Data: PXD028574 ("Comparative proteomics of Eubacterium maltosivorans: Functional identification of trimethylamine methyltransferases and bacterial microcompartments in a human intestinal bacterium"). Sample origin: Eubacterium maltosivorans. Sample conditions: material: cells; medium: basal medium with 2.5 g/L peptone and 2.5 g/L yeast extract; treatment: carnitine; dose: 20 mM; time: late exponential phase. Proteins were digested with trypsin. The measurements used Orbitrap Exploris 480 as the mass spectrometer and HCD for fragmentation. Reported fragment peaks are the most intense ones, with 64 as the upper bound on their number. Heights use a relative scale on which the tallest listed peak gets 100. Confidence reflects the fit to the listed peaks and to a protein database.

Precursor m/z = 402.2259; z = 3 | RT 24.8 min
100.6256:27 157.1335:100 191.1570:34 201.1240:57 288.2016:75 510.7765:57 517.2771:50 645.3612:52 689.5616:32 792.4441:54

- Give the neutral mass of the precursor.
  The calculation (m/z − 1.00728) × 3 returns 1203.656 Da.

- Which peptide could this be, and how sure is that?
  - AIDIFKNDLR, 99%

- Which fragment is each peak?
  a(2) 157.1335; y(2) 288.2016; y(8)^2 510.7765; y(4) 517.2771; y(5) 645.3612; y(6) 792.4441

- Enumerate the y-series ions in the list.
  y2, y4, y5, y6 and y8.